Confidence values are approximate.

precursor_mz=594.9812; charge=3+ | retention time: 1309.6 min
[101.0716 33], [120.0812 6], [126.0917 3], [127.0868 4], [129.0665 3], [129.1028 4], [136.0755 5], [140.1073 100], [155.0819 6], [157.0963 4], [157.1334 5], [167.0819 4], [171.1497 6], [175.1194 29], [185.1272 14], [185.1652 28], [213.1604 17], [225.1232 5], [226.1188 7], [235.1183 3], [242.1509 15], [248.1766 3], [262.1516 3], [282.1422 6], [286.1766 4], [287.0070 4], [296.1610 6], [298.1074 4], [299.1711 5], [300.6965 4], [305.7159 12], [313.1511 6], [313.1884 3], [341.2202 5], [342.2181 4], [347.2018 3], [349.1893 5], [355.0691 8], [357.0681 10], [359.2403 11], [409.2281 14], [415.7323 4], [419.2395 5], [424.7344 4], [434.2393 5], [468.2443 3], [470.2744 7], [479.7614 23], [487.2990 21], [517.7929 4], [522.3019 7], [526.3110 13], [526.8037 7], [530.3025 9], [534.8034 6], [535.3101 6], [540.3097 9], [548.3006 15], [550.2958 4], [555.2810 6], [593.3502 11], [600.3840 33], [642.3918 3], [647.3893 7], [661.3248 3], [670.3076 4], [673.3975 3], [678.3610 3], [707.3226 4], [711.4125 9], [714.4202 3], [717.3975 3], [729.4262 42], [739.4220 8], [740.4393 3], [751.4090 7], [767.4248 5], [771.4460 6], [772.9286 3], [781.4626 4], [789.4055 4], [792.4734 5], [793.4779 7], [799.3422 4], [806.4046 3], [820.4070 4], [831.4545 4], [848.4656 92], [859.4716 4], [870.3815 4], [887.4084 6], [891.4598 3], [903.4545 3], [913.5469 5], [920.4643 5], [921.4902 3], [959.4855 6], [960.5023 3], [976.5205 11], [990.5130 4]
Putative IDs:
* SPQLEDEAK(+56.03)ELQK(+56.03)R (confidence 90%)
PTMs: propionylation on K9 and propionylation on K13
Theoretical neutral mass: 1781.9159 Da
Share of listed intensity explained: 25%
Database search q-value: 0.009
Taxon: Homo sapiens
Order not fixed by the main ion series: S1-Q3, L4-E5
Peaks accounted for:
- y(1), 175.12
- y(2), 359.24
- y(3), 487.30
- y(4), 600.38
- y(4)^2+, 300.70
- y(5), 729.43
- y(6), 913.55
- b(3), 313.15
- b(5), 555.28
- b(6), 670.31
- b(7), 799.34
- b(8), 870.38
- y(2)-17, 342.22
- y(3)-17, 470.27
- y(5)-18, 711.41
- b(2)-18, 167.08
- a(2), 157.10
- int PQLE, 468.24
- imm(Q), 101.07

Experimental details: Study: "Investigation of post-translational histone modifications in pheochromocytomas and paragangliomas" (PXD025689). In terms of species, the sample is from Homo sapiens. Global histone post-translational modifications were profiled in formalin-fixed paraffin-embedded pheochromocytoma and paraganglioma tumours of known genetic aetiology, to complement DNA methylation data. The design compares Cluster 1A (succinate dehydrogenase-deficient, SDHx) tumours with tumours of other classes, plus one normal adrenal medulla control. Recorded for this sample: extract: histone enrichment, propionylation and phenyl isocyanate derivatisation. The proteins were cleaved with trypsin. Which instrument? Q Exactive HF.